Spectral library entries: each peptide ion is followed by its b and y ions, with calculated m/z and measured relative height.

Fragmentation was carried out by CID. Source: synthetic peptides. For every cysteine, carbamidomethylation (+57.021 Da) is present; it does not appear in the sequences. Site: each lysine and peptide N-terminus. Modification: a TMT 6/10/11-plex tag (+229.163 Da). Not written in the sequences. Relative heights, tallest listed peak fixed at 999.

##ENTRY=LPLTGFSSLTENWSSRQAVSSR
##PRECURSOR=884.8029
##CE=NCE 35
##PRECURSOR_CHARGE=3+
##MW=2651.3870
# MZ	INTENSITY	Annotation
343.254	90	b1
489.260	10	y9++
519.289	10	y5
553.391	10	b3
639.321	80	y11++
647.347	10	y6
654.439	20	b4
711.460	20	b5
754.366	20	y13++
810.908	20	y14++
854.424	30	y15++
858.529	50	b6
897.940	20	y16++
945.561	20	b7
971.474	10	y17++
999.985	20	y18++
1003.531	20	b16++
1032.593	20	b8
1050.509	50	y19++
1067.560	10	b17++
1103.079	20	b18++
1107.051	10	y20++
1145.677	20	b9
1152.613	40	b19++
1155.577	999	y21++
1196.129	10	b20++
1239.645	50	b21++
1246.724	30	b10
1375.767	30	b11

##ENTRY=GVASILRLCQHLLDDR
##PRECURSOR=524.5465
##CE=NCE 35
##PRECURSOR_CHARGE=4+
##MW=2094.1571
# MZ	INTENSITY	Annotation
175.119	80	y1
290.146	330	y2
384.704	20	y6++
405.173	40	y3
457.297	20	b3
463.803	30	b7++
480.258	619	y11+++
488.948	340	b11+++
518.257	110	y4
526.643	20	b12+++
544.329	30	b4
564.338	50	b13+++
585.290	10	y9++
600.360	50	b9++
602.680	999	b14+++
631.341	140	y5
641.022	220	b15+++
657.413	20	b5
663.341	20	y10++
664.390	450	b10++
719.883	40	y11++
732.919	320	b11++
768.400	20	y6
789.461	10	b12++
819.941	10	y13++

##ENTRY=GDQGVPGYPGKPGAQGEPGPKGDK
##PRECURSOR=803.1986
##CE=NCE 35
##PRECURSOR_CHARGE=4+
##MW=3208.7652
# MZ	INTENSITY	Annotation
353.890	26	y6+++
376.276	243	y1
402.219	179	b2
530.277	64	b3
548.324	64	y3
565.986	26	y13+++
587.299	141	b4
643.379	13	y8++
671.890	77	y9++
685.072	128	y14+++
686.367	423	b5
704.079	13	y15+++
757.922	999	b11++
771.438	243	y11++
783.420	26	b6
790.784	154	y17+++
840.441	115	b7
842.142	884	y19+++
848.475	794	y13++
870.478	38	b14++
875.165	13	y20+++
888.157	90	b21+++
894.172	51	y21+++
905.582	26	y4
907.164	13	b22+++
934.507	38	b15++
936.859	167	y22+++
945.506	474	b23+++
963.018	13	b16++
975.201	77	y23+++
1002.635	26	y5
1003.505	295	b8
1027.104	64	y14++
1027.539	704	b17++
1059.656	38	y6
1076.065	38	b18++
1104.576	384	b19++
1156.709	141	y7
1157.579	64	b10
1185.673	64	y17++
1214.184	13	y18++
1262.710	77	y19++
1285.752	13	y8
1340.755	26	y21++
1342.773	13	y9
1514.837	26	b11
1695.943	26	y13

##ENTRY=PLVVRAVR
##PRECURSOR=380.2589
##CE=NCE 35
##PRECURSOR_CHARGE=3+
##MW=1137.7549
# MZ	INTENSITY	Annotation
173.116	10	y3++
175.119	410	y1
251.166	40	y4++
274.187	100	y2
300.701	80	y5++
327.223	60	b1
345.224	569	y3
350.235	70	y6++
397.776	370	b5++
406.777	100	y7++
433.295	290	b6++
440.307	999	b2
482.829	939	b7++
501.326	30	y4
539.375	869	b3
600.394	30	y5
638.444	110	b4
699.462	10	y6
865.582	10	b6

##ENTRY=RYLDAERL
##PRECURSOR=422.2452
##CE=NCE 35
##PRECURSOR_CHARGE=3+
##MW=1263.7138
# MZ	INTENSITY	Annotation
275.171	10	b2++
331.713	40	b3++
358.701	10	y6++
389.226	999	b4++
424.745	50	b5++
488.283	450	y4
489.266	480	b6++
567.317	40	b7++
603.310	160	y5
716.394	20	y6
879.457	10	y7

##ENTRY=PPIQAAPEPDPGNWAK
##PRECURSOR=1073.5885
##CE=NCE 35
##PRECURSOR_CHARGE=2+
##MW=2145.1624
# MZ	INTENSITY	Annotation
376.276	30	y1
447.313	30	y2
537.360	20	b3
633.392	20	y3
665.418	80	b4
736.456	110	b5
747.435	20	y4
807.493	210	b6
901.509	999	y6
1016.536	20	y7
1033.588	120	b8
1113.589	70	y8
1245.668	719	b10
1339.684	120	y10
1410.721	40	y11
1481.759	20	y12
1513.785	10	b13
1770.901	10	b15